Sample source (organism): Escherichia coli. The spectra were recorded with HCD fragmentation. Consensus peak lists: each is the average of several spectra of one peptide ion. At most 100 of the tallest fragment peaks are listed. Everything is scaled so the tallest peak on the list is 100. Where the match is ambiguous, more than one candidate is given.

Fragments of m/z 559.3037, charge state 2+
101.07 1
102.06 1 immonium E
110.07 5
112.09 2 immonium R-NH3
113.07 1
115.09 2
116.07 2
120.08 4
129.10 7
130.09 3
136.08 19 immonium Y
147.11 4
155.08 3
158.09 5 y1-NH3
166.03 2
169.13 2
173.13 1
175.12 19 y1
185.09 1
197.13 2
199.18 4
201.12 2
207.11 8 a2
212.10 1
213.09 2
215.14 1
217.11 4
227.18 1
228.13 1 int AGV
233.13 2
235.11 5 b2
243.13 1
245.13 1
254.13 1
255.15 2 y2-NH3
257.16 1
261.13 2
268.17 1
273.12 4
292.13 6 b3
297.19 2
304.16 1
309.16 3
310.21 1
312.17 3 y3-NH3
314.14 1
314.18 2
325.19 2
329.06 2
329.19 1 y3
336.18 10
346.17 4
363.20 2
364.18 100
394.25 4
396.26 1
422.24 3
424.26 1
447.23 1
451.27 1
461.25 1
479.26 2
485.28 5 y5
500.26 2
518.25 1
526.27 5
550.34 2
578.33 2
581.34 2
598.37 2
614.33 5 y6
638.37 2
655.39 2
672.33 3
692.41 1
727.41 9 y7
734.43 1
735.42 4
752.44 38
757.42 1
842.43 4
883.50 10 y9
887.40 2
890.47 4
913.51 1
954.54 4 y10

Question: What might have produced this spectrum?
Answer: YAGVIEGVGPR
P(correct): 0.99

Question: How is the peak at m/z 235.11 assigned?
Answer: The ion at m/z 235.11 is b2, corresponding to the first 2 residues (YA), charge 1+.

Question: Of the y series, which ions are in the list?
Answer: y1, y3, y5, y6, y7, y9 and y10.